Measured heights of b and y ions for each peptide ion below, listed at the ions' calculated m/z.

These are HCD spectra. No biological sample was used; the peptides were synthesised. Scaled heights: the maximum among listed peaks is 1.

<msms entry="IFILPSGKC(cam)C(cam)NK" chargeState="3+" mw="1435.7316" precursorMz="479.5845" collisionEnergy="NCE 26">
<peakList>
<p mz="475.713" intensity="1.00" annotation="y8^2"/>
<p mz="532.255" intensity="0.34" annotation="y9^2"/>
<p mz="950.418" intensity="0.34" annotation="y8"/>
<p mz="261.160" intensity="0.31" annotation="b2"/>
<p mz="662.331" intensity="0.31" annotation="y11^2"/>
<p mz="588.797" intensity="0.30" annotation="y10^2"/>
<p mz="374.244" intensity="0.05" annotation="b3"/>
<p mz="853.365" intensity="0.05" annotation="y7"/>
<p mz="766.333" intensity="0.03" annotation="y6"/>
<p mz="1063.502" intensity="0.03" annotation="y9"/>
<p mz="427.186" intensity="0.02" annotation="y7^2"/>
<p mz="581.217" intensity="0.02" annotation="y4"/>
</peakList>
</msms>

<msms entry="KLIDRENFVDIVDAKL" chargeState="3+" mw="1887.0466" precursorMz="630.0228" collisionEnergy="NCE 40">
<peakList>
<p mz="615.828" intensity="1.00" annotation="b10^2"/>
<p mz="260.197" intensity="0.73" annotation="y2"/>
<p mz="331.234" intensity="0.40" annotation="y3"/>
<p mz="1230.648" intensity="0.33" annotation="b10"/>
<p mz="508.780" intensity="0.27" annotation="b8^2"/>
<p mz="242.186" intensity="0.20" annotation="b2"/>
<p mz="446.261" intensity="0.20" annotation="y4"/>
<p mz="545.329" intensity="0.13" annotation="y5"/>
<p mz="558.314" intensity="0.13" annotation="b9^2"/>
<p mz="869.484" intensity="0.13" annotation="b7"/>
<p mz="1016.552" intensity="0.13" annotation="b8"/>
<p mz="132.102" intensity="0.07" annotation="y1"/>
<p mz="435.246" intensity="0.07" annotation="b7^2"/>
<p mz="672.370" intensity="0.07" annotation="b11^2"/>
</peakList>
</msms>

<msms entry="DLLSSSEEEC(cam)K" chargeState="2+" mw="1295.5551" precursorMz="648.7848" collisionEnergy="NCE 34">
<peakList>
<p mz="229.118" intensity="1.00" annotation="b2"/>
<p mz="955.367" intensity="0.56" annotation="y8"/>
<p mz="307.143" intensity="0.40" annotation="y2"/>
<p mz="868.335" intensity="0.28" annotation="y7"/>
<p mz="147.113" intensity="0.25" annotation="y1"/>
<p mz="1068.451" intensity="0.16" annotation="y9"/>
<p mz="781.303" intensity="0.15" annotation="y6"/>
<p mz="565.229" intensity="0.13" annotation="y4"/>
<p mz="342.202" intensity="0.12" annotation="b3"/>
<p mz="436.186" intensity="0.12" annotation="y3"/>
<p mz="694.271" intensity="0.08" annotation="y5"/>
<p mz="429.234" intensity="0.03" annotation="b4"/>
<p mz="391.155" intensity="0.02" annotation="y6^2"/>
</peakList>
</msms>

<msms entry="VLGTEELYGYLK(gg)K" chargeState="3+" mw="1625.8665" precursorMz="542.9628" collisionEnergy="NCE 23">
<peakList>
<p mz="707.864" intensity="1.00" annotation="y11^2"/>
<p mz="722.420" intensity="0.37" annotation="y5"/>
<p mz="764.406" intensity="0.31" annotation="y12^2"/>
<p mz="213.160" intensity="0.24" annotation="b2"/>
<p mz="885.483" intensity="0.19" annotation="y6"/>
<p mz="742.398" intensity="0.18" annotation="b7"/>
<p mz="443.245" intensity="0.14" annotation="y6^2"/>
<p mz="502.335" intensity="0.13" annotation="y3"/>
<p mz="629.314" intensity="0.12" annotation="b6"/>
<p mz="665.398" intensity="0.08" annotation="y4"/>
<p mz="361.713" intensity="0.07" annotation="y5^2"/>
<p mz="389.251" intensity="0.07" annotation="y2"/>
<p mz="679.354" intensity="0.06" annotation="y10^2"/>
<p mz="962.483" intensity="0.05" annotation="b9"/>
<p mz="147.113" intensity="0.04" annotation="y1"/>
<p mz="628.830" intensity="0.04" annotation="y9^2"/>
<p mz="333.203" intensity="0.03" annotation="y4^2"/>
<p mz="499.787" intensity="0.02" annotation="y7^2"/>
<p mz="905.461" intensity="0.02" annotation="b8"/>
<p mz="998.567" intensity="0.02" annotation="y7"/>
<p mz="1127.609" intensity="0.02" annotation="y8"/>
<p mz="270.181" intensity="0.01" annotation="b3"/>
<p mz="371.229" intensity="0.01" annotation="b4"/>
<p mz="1125.546" intensity="0.01" annotation="b10"/>
</peakList>
</msms>

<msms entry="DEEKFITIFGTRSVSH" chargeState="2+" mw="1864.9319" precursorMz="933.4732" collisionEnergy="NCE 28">
<peakList>
<p mz="1104.580" intensity="1.00" annotation="y10"/>
<p mz="890.448" intensity="0.69" annotation="y8"/>
<p mz="1217.664" intensity="0.62" annotation="y11"/>
<p mz="156.077" intensity="0.54" annotation="y1"/>
<p mz="649.283" intensity="0.46" annotation="b5"/>
<p mz="743.379" intensity="0.46" annotation="y7"/>
<p mz="1364.732" intensity="0.46" annotation="y12"/>
<p mz="762.367" intensity="0.38" annotation="b6"/>
<p mz="243.109" intensity="0.31" annotation="y2"/>
<p mz="746.917" intensity="0.31" annotation="y13^2"/>
<p mz="1003.532" intensity="0.31" annotation="y9"/>
<p mz="374.119" intensity="0.23" annotation="b3"/>
<p mz="502.214" intensity="0.23" annotation="b4"/>
<p mz="811.438" intensity="0.23" annotation="y14^2"/>
<p mz="245.077" intensity="0.15" annotation="b2"/>
<p mz="855.938" intensity="0.15" annotation="b15^2"/>
<p mz="863.415" intensity="0.15" annotation="b7"/>
<p mz="875.960" intensity="0.15" annotation="y15^2"/>
<p mz="976.499" intensity="0.15" annotation="b8"/>
<p mz="1623.838" intensity="0.08" annotation="b14"/>
<p mz="1710.870" intensity="0.08" annotation="b15"/>
</peakList>
</msms>

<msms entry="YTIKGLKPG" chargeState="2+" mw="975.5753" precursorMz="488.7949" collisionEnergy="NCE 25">
<peakList>
<p mz="173.092" intensity="1.00" annotation="y2"/>
<p mz="804.498" intensity="0.50" annotation="b7"/>
<p mz="676.403" intensity="0.34" annotation="b6"/>
<p mz="599.388" intensity="0.25" annotation="y6"/>
<p mz="471.293" intensity="0.24" annotation="y5"/>
<p mz="712.472" intensity="0.23" annotation="y7"/>
<p mz="356.739" intensity="0.19" annotation="y7^2"/>
<p mz="265.118" intensity="0.17" annotation="b2"/>
<p mz="407.263" intensity="0.15" annotation="y8^2"/>
<p mz="451.279" intensity="0.12" annotation="b8^2"/>
<p mz="301.187" intensity="0.06" annotation="y3"/>
<p mz="506.297" intensity="0.06" annotation="b4"/>
<p mz="563.319" intensity="0.06" annotation="b5"/>
<p mz="813.519" intensity="0.05" annotation="y8"/>
<p mz="300.197" intensity="0.03" annotation="y6^2"/>
<p mz="378.202" intensity="0.02" annotation="b3"/>
<p mz="402.753" intensity="0.02" annotation="b7^2"/>
</peakList>
</msms>

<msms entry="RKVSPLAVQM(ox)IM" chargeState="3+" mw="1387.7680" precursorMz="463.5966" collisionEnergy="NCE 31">
<peakList>
<p mz="490.306" intensity="1.00" annotation="b9^2"/>
<p mz="426.277" intensity="0.75" annotation="b8^2"/>
<p mz="150.058" intensity="0.49" annotation="y1"/>
<p mz="376.742" intensity="0.41" annotation="b7^2"/>
<p mz="563.824" intensity="0.39" annotation="b10^2"/>
<p mz="752.478" intensity="0.16" annotation="b7"/>
<p mz="263.142" intensity="0.13" annotation="y2"/>
<p mz="851.546" intensity="0.12" annotation="b8"/>
<p mz="341.224" intensity="0.11" annotation="b6^2"/>
<p mz="471.304" intensity="0.08" annotation="b4"/>
<p mz="681.441" intensity="0.08" annotation="b6"/>
<p mz="979.605" intensity="0.06" annotation="b9"/>
<p mz="284.682" intensity="0.04" annotation="b5^2"/>
<p mz="384.272" intensity="0.04" annotation="b3"/>
<p mz="620.366" intensity="0.04" annotation="b11^2"/>
<p mz="1126.640" intensity="0.03" annotation="b10"/>
<p mz="236.156" intensity="0.02" annotation="b4^2"/>
<p mz="410.178" intensity="0.02" annotation="y3"/>
</peakList>
</msms>

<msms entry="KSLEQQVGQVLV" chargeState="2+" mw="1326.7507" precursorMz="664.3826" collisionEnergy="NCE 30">
<peakList>
<p mz="1097.595" intensity="1.00" annotation="b10"/>
<p mz="998.527" intensity="0.96" annotation="b9"/>
<p mz="231.170" intensity="0.74" annotation="y2"/>
<p mz="549.301" intensity="0.49" annotation="b10^2"/>
<p mz="499.767" intensity="0.42" annotation="b9^2"/>
<p mz="813.446" intensity="0.41" annotation="b7"/>
<p mz="999.547" intensity="0.41" annotation="y9"/>
<p mz="714.378" intensity="0.26" annotation="b6"/>
<p mz="870.468" intensity="0.21" annotation="b8"/>
<p mz="407.227" intensity="0.16" annotation="b7^2"/>
<p mz="435.738" intensity="0.13" annotation="b8^2"/>
<p mz="458.261" intensity="0.09" annotation="b4"/>
<p mz="586.320" intensity="0.08" annotation="b5"/>
<p mz="1210.679" intensity="0.07" annotation="b11"/>
<p mz="118.086" intensity="0.06" annotation="y1"/>
<p mz="357.693" intensity="0.05" annotation="b6^2"/>
<p mz="330.239" intensity="0.04" annotation="y3"/>
<p mz="605.843" intensity="0.04" annotation="b11^2"/>
<p mz="329.218" intensity="0.03" annotation="b3"/>
<p mz="216.134" intensity="0.02" annotation="b2"/>
</peakList>
</msms>

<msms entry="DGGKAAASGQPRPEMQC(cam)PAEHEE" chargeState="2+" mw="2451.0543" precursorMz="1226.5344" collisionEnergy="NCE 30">
<peakList>
<p mz="1169.021" intensity="1.00" annotation="y22^2"/>
<p mz="1153.008" intensity="0.72" annotation="b22^2"/>
<p mz="414.162" intensity="0.58" annotation="y3"/>
<p mz="1088.487" intensity="0.54" annotation="b21^2"/>
<p mz="711.294" intensity="0.37" annotation="y6"/>
<p mz="1019.957" intensity="0.18" annotation="b20^2"/>
<p mz="1047.952" intensity="0.16" annotation="y19^2"/>
<p mz="500.246" intensity="0.15" annotation="b6"/>
<p mz="843.396" intensity="0.14" annotation="b10"/>
<p mz="571.283" intensity="0.13" annotation="b7"/>
<p mz="1012.433" intensity="0.13" annotation="y18^2"/>
<p mz="1140.510" intensity="0.13" annotation="y21^2"/>
<p mz="429.209" intensity="0.12" annotation="b5"/>
<p mz="543.205" intensity="0.11" annotation="y4"/>
<p mz="871.325" intensity="0.08" annotation="y7"/>
<p mz="1096.549" intensity="0.08" annotation="b12"/>
<p mz="658.315" intensity="0.06" annotation="b8"/>
<p mz="1112.000" intensity="0.06" annotation="y20^2"/>
<p mz="1130.424" intensity="0.06" annotation="y9"/>
<p mz="976.915" intensity="0.05" annotation="y17^2"/>
<p mz="941.396" intensity="0.04" annotation="y16^2"/>
</peakList>
</msms>

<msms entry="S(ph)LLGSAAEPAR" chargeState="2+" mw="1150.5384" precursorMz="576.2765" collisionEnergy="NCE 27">
<peakList>
<p mz="758.379" intensity="1.00" annotation="y8"/>
<p mz="701.358" intensity="0.24" annotation="y7"/>
<p mz="614.326" intensity="0.23" annotation="y6"/>
<p mz="394.174" intensity="0.21" annotation="b3"/>
<p mz="871.463" intensity="0.18" annotation="y9"/>
<p mz="543.289" intensity="0.17" annotation="y5"/>
<p mz="680.302" intensity="0.16" annotation="b7"/>
<p mz="343.209" intensity="0.14" annotation="y3"/>
<p mz="281.090" intensity="0.12" annotation="b2"/>
<p mz="175.119" intensity="0.11" annotation="y1"/>
<p mz="472.251" intensity="0.08" annotation="y4"/>
<p mz="436.235" intensity="0.04" annotation="y9^2"/>
</peakList>
</msms>

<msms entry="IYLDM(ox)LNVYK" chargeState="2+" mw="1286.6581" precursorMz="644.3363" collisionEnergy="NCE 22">
<peakList>
<p mz="277.155" intensity="1.00" annotation="b2"/>
<p mz="1011.518" intensity="0.76" annotation="y8"/>
<p mz="506.263" intensity="0.37" annotation="y8^2"/>
<p mz="587.794" intensity="0.34" annotation="y9^2"/>
<p mz="898.434" intensity="0.33" annotation="y7"/>
<p mz="310.176" intensity="0.21" annotation="y2"/>
<p mz="390.239" intensity="0.13" annotation="b3"/>
<p mz="1174.581" intensity="0.12" annotation="y9"/>
<p mz="523.287" intensity="0.10" annotation="y4"/>
<p mz="147.113" intensity="0.09" annotation="y1"/>
<p mz="783.407" intensity="0.07" annotation="y6"/>
<p mz="409.245" intensity="0.06" annotation="y3"/>
<p mz="636.372" intensity="0.06" annotation="y5"/>
<p mz="505.266" intensity="0.05" annotation="b4"/>
<p mz="978.496" intensity="0.05" annotation="b8"/>
<p mz="652.301" intensity="0.03" annotation="b5"/>
<p mz="765.385" intensity="0.03" annotation="b6"/>
<p mz="879.428" intensity="0.02" annotation="b7"/>
<p mz="1141.560" intensity="0.02" annotation="b9"/>
</peakList>
</msms>

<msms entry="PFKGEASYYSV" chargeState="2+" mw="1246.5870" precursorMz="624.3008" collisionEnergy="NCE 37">
<peakList>
<p mz="205.118" intensity="1.00" annotation="y2"/>
<p mz="880.420" intensity="0.35" annotation="b8"/>
<p mz="118.086" intensity="0.34" annotation="y1"/>
<p mz="717.357" intensity="0.20" annotation="b7"/>
<p mz="373.223" intensity="0.18" annotation="b3"/>
<p mz="245.128" intensity="0.16" annotation="b2"/>
<p mz="630.325" intensity="0.14" annotation="b6"/>
<p mz="559.287" intensity="0.12" annotation="b5"/>
<p mz="430.245" intensity="0.05" annotation="b4"/>
<p mz="1043.483" intensity="0.05" annotation="b9"/>
<p mz="368.182" intensity="0.04" annotation="y3"/>
<p mz="440.714" intensity="0.04" annotation="b8^2"/>
<p mz="359.182" intensity="0.02" annotation="b7^2"/>
</peakList>
</msms>

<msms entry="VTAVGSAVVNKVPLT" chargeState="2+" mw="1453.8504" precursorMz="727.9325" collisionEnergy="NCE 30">
<peakList>
<p mz="330.202" intensity="1.00" annotation="y3"/>
<p mz="1125.663" intensity="0.33" annotation="b12"/>
<p mz="272.160" intensity="0.20" annotation="b3"/>
<p mz="201.123" intensity="0.14" annotation="b2"/>
<p mz="371.229" intensity="0.11" annotation="b4"/>
<p mz="586.320" intensity="0.11" annotation="b7"/>
<p mz="233.150" intensity="0.09" annotation="y2"/>
<p mz="685.388" intensity="0.09" annotation="b8"/>
<p mz="1084.636" intensity="0.07" annotation="y11"/>
<p mz="770.477" intensity="0.06" annotation="y7"/>
<p mz="1026.594" intensity="0.06" annotation="b11"/>
<p mz="1027.615" intensity="0.06" annotation="y10"/>
<p mz="429.271" intensity="0.05" annotation="y4"/>
<p mz="671.409" intensity="0.05" annotation="y6"/>
<p mz="513.801" intensity="0.04" annotation="b11^2"/>
<p mz="784.456" intensity="0.04" annotation="b9"/>
<p mz="120.066" intensity="0.03" annotation="y1"/>
<p mz="428.250" intensity="0.03" annotation="b5"/>
<p mz="514.311" intensity="0.03" annotation="y10^2"/>
<p mz="557.366" intensity="0.03" annotation="y5"/>
<p mz="869.545" intensity="0.03" annotation="y8"/>
<p mz="515.282" intensity="0.02" annotation="b6"/>
<p mz="898.499" intensity="0.02" annotation="b10"/>
<p mz="940.583" intensity="0.02" annotation="y9"/>
<p mz="563.335" intensity="0.01" annotation="b12^2"/>
<p mz="611.861" intensity="0.01" annotation="b13^2"/>
<p mz="1183.704" intensity="0.01" annotation="y12"/>
</peakList>
</msms>

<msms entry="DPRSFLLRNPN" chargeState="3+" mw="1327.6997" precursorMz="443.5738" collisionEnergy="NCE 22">
<peakList>
<p mz="550.304" intensity="1.00" annotation="b9^2"/>
<p mz="613.342" intensity="0.84" annotation="y5"/>
<p mz="603.289" intensity="0.61" annotation="b5"/>
<p mz="500.258" intensity="0.47" annotation="y4"/>
<p mz="493.283" intensity="0.39" annotation="b8^2"/>
<p mz="358.690" intensity="0.36" annotation="b6^2"/>
<p mz="230.114" intensity="0.34" annotation="y2"/>
<p mz="716.373" intensity="0.28" annotation="b6"/>
<p mz="307.174" intensity="0.17" annotation="y5^2"/>
<p mz="363.716" intensity="0.11" annotation="y6^2"/>
<p mz="726.426" intensity="0.11" annotation="y6"/>
<p mz="415.232" intensity="0.10" annotation="b7^2"/>
<p mz="302.148" intensity="0.08" annotation="b5^2"/>
<p mz="213.087" intensity="0.07" annotation="b2"/>
<p mz="598.830" intensity="0.06" annotation="b10^2"/>
<p mz="456.220" intensity="0.05" annotation="b4"/>
<p mz="344.156" intensity="0.04" annotation="y3"/>
<p mz="133.061" intensity="0.02" annotation="y1"/>
<p mz="558.817" intensity="0.02" annotation="y9^2"/>
<p mz="607.344" intensity="0.02" annotation="y10^2"/>
</peakList>
</msms>